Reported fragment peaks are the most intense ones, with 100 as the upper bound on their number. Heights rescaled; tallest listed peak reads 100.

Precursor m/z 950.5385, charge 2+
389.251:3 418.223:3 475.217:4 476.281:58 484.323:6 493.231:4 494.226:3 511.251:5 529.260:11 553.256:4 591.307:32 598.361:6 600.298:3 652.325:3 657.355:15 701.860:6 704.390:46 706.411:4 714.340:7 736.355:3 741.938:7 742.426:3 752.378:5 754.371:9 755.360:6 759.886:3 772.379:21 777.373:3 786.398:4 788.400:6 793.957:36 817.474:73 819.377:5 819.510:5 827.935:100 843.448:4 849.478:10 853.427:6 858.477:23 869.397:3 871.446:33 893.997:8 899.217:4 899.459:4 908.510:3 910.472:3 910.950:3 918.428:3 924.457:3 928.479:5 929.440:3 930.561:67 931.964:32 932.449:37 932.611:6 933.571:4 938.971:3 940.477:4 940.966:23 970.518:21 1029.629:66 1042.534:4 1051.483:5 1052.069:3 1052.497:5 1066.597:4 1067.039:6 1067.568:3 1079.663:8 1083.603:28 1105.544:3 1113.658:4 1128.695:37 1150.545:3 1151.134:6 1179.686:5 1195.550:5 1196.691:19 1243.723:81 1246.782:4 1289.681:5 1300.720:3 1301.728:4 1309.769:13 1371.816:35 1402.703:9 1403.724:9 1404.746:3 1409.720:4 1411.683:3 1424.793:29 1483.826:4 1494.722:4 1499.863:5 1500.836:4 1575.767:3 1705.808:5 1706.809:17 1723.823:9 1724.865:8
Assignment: LAESQKDVVILLDSITR
Confidence: secure, 99%
Could also be: -
Modifications: none; Formula: C83H146N22O28; Mass error: -2.8 ppm; Backbone bonds with an ion: 14 of 16; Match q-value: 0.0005; Observed mass: 1899.062 Da; Stretches of unproven order: I15-R17
Peak labels: y11 (1243.72), y7 (817.47), y8 (930.56), y9 (1029.63), y4 (476.28), y6 (704.39), y10 (1128.70), y14²⁺ (793.96), y12 (1371.82), b8 (871.45), y5 (591.31), b13 (1424.79), b10 (1083.60), y15²⁺ (858.48), b9 (970.52), b7 (772.38), b11 (1196.69), b6 (657.36), b12 (1309.77), b5 (529.26), y15-H2O²⁺ (849.48), b7-H2O (754.37), y16²⁺ (894.00), b7-NH3 (755.36), b5-H2O (511.25), y13 (1499.86), y3 (389.25)

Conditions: Recorded for this sample: organism: acid mine drainage microbial community; material: biofilm; time: time point 0; setting: laboratory bioreactor, 40 °C, aerobic. The protease here was trypsin. The fragmentation method was CID, and the measurements were made on LTQ Orbitrap Velos.